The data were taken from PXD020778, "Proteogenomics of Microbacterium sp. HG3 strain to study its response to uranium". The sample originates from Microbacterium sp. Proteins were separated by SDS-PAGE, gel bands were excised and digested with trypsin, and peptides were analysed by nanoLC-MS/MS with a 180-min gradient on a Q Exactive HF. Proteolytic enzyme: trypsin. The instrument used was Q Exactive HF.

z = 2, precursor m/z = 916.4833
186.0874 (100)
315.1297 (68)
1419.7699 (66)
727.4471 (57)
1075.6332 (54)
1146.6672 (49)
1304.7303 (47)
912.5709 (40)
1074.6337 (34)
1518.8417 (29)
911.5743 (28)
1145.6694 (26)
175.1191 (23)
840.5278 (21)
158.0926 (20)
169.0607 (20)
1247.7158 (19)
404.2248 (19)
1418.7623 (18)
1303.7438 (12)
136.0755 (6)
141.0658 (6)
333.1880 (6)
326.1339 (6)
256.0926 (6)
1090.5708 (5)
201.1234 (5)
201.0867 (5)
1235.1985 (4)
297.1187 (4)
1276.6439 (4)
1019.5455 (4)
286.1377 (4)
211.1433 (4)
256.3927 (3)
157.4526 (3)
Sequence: NAEVDGTAYALPLIASAR, probability 0.99
Chemical formula: C80H130N22O27; Error: +2.4 ppm; Bonds covered: 12 of 17; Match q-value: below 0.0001; Protein: Solute-binding protein (MLI01_00560, A0A4Y4B0A1); Protein positions: 135-152
Fragment annotation: imm. Y 136.0755, a2+ 158.0926, b2-NH3+ 169.0607, y1+ 175.1191, b2+ 186.0874, AE internal 201.0867, LP internal 211.1433, b3-H2O+ 297.1187, b3+ 315.1297, y3+ 333.1880, y4+ 404.2248, y7+ 727.4471, y8+ 840.5278, y9+ 911.5743, y10+ 1074.6337, y11+ 1145.6694, y13+ 1303.7438, y14+ 1418.7623